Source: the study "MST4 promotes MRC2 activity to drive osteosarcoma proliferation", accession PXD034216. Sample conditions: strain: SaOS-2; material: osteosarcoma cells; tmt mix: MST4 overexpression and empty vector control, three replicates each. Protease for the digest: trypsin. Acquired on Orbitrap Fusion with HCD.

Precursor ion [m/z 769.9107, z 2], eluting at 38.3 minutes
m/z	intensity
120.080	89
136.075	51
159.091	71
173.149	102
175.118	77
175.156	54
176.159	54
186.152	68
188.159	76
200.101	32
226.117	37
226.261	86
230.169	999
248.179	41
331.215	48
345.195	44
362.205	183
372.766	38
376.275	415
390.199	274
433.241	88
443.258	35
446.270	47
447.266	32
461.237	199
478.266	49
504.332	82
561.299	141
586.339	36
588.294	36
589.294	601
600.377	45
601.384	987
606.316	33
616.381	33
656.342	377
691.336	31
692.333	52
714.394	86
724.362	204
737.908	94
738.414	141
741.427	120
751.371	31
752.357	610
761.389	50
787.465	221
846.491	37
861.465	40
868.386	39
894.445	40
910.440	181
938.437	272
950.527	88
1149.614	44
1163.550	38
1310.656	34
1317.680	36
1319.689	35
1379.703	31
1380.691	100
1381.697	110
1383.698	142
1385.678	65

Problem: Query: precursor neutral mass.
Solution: Taking the proton mass 1.00728 off the m/z and then multiplying by 2 gives 1537.807 Da.

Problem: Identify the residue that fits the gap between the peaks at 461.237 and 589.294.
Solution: A difference of 128.057 is observed; it matches glutamine (Q), residue mass 128.059.

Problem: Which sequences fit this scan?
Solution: [TMT6plex]-C[Carbamidomethyl]AQYWPQK[TMT6plex]
Confidence: near certain, 99%
Other candidates: none close

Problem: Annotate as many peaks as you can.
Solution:
mz,ion
230.169,whole tag
601.384,y3
752.357,b4
589.294,b3
376.275,y1
390.199,b1
938.437,b5
787.465,y4
724.362,a4
461.237,b2
362.205,a1
910.440,a5
561.299,a3
433.241,a2
950.527,y5
504.332,y2
159.091,Imm-W
136.075,Imm-Y
1149.614,y7
1163.550,b7
226.117,int. PQ
200.101,int. AQ

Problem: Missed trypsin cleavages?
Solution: No, none.

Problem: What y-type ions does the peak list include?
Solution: y1, y2, y3, y4, y5 and y7.